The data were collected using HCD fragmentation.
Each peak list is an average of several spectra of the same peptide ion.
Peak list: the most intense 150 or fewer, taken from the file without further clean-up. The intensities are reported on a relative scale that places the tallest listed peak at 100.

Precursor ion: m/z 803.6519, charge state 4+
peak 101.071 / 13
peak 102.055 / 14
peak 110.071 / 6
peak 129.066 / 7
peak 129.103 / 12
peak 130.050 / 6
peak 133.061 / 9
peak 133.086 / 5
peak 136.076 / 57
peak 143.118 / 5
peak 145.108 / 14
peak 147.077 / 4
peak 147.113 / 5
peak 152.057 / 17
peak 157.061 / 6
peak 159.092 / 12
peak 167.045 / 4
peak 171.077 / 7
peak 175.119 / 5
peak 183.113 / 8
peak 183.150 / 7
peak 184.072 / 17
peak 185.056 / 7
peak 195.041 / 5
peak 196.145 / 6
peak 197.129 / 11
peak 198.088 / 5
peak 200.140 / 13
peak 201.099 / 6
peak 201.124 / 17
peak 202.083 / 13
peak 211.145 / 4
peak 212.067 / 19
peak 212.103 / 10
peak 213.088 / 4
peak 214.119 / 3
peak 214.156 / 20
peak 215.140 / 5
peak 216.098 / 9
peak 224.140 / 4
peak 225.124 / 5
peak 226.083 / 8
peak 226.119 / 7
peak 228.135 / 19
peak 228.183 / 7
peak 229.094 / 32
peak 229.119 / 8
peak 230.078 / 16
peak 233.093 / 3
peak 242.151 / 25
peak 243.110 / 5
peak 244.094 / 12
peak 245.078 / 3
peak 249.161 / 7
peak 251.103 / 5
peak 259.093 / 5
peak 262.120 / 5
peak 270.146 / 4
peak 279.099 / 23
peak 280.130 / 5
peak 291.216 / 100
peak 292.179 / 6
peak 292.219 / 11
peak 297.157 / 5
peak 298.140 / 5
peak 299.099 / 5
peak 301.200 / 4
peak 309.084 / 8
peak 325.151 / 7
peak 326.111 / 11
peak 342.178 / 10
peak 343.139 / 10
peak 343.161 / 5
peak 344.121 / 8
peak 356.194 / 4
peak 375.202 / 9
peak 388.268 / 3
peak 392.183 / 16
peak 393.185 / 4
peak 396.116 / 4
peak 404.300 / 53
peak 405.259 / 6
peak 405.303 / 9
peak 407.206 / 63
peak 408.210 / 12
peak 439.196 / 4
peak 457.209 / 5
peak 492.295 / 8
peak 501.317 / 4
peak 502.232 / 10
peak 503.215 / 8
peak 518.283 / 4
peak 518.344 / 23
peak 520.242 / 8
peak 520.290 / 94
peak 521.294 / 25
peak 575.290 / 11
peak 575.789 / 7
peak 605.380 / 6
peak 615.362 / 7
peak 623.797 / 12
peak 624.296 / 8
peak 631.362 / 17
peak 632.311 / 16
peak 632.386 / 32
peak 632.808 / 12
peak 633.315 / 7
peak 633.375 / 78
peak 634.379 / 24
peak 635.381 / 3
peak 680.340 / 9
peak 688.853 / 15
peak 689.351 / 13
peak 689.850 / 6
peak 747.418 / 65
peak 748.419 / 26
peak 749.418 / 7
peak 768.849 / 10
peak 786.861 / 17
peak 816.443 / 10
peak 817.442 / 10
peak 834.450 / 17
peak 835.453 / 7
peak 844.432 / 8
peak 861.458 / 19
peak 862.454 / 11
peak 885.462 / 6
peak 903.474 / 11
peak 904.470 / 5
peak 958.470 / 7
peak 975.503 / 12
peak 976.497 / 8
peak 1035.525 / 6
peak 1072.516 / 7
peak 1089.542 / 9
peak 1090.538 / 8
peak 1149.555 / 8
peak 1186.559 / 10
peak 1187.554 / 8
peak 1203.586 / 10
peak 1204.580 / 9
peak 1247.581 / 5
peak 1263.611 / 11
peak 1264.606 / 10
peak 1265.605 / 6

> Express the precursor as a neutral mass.
From (m/z − 1.00728) × 4 we get 3210.578 Da.

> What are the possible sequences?
(itraq4)-FDIINSSNNNIQIYDINNNNDNNLK(itraq4)
Conf.: confident
Could also be: n/a

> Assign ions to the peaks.
y1: 291.216
b3: 520.290
b4: 633.375
b5: 747.418
b2: 407.206
immonium Y: 136.076
y2: 404.300
internal-NN: 229.094
y4: 632.386
b5 isotope: 748.419
b3 isotope: 521.294
internal-IQ: 242.151
b4 isotope: 634.379
internal-YD: 279.099
y3: 518.344
internal-IQ-CO: 214.156
y6: 861.458
internal-IN: 228.135
internal-NS-H2O: 184.072
b6: 834.450
internal-DI-CO: 201.124
internal-IYD: 392.183
internal-ND: 230.078
whole tag: 145.108
immonium Q: 101.071
internal-NS: 202.083
internal-IN-CO: 200.140
b2 isotope: 408.210
y7: 975.503
y1 isotope: 292.219
y6 isotope: 862.454
b10: 1263.611
b7-H2O: 903.474
y9-NH3: 1186.559
internal-NNI: 342.178
b10 isotope: 1264.606
y9: 1203.586
internal-NNN: 343.139
b6-H2O isotope: 817.442
b6-H2O: 816.443
y2 isotope: 405.303
y8: 1089.542
y9 isotope: 1204.580
y7 isotope: 976.497
a3: 492.295
internal-DI: 229.119
y9-NH3 isotope: 1187.554
y6-NH3: 844.432
internal-QIYD: 520.242
internal-NND: 344.121
y8 isotope: 1090.538
b6 isotope: 835.453
y8-NH3: 1072.516
y7-NH3: 958.470
b4-H2O: 615.362
b5 2nd isotope: 749.418
b8: 1035.525
internal-NN-CO: 201.099
b1: 292.179
a4: 605.380
b10 2nd isotope: 1265.605
internal-DINN: 457.209
internal-DIN: 343.161
internal-YD-CO: 251.103
b7-H2O isotope: 904.470
internal-NIQ: 356.194
internal-IYD isotope: 393.185
y3-NH3: 501.317
b4 2nd isotope: 635.381